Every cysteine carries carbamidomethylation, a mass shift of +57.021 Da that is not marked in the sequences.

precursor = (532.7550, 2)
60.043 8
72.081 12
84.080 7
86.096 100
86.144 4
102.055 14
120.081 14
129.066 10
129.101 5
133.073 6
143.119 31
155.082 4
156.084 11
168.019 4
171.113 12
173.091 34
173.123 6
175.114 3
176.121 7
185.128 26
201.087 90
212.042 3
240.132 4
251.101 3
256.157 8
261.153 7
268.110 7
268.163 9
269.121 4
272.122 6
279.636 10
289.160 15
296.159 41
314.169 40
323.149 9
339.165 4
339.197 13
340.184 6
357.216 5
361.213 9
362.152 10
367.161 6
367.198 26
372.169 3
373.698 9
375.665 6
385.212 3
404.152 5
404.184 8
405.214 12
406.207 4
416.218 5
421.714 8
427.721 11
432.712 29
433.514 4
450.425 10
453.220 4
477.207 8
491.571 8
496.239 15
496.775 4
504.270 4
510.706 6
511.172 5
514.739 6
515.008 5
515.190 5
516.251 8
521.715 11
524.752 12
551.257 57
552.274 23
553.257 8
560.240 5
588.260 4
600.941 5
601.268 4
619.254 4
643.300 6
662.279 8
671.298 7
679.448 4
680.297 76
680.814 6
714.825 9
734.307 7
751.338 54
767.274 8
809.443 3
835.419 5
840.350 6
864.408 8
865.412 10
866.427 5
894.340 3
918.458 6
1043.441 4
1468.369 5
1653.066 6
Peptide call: EALAEFDGGR [firm, 99%]
Modified residues: none
Chemical formula: C45H69N13O17
Bonds covered: 6 of 9
Assigned peaks:
ion	m/z
Imm-L/I	86.096
a1	102.055
Imm-F	120.081
a2	173.091
internal AL	185.128
b2	201.087
y3	289.160
b3-18	296.159
b3	314.169
y7-18^2+	367.161
b4-18	367.198
b4	385.212
y4	404.184
y8^2+	432.712
b5-18	496.239
y5	551.257
b6-18	643.300
y6-18	662.279
y6	680.297
y7-17	734.307
y7	751.338
y8	864.408

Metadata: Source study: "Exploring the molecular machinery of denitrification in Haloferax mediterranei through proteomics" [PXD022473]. Source organism: Haloferax mediterranei ATCC 33500. The sample: strain: R-4 (ATCC 33500); material: membrane fraction (detergent micelles); genotype: wild type; treatment: anaerobic with 50 mM nitrate (denitrifying); time: 6 days anaerobic incubation; medium: 20% salt water with 0.5% yeast extract; extract: Triton X-100 solubilised membrane proteins; method: reversed-phase peptide LC, positive ESI QTOF, Auto MS/MS. Proteolysis: trypsin. Fragmentation mode: CID.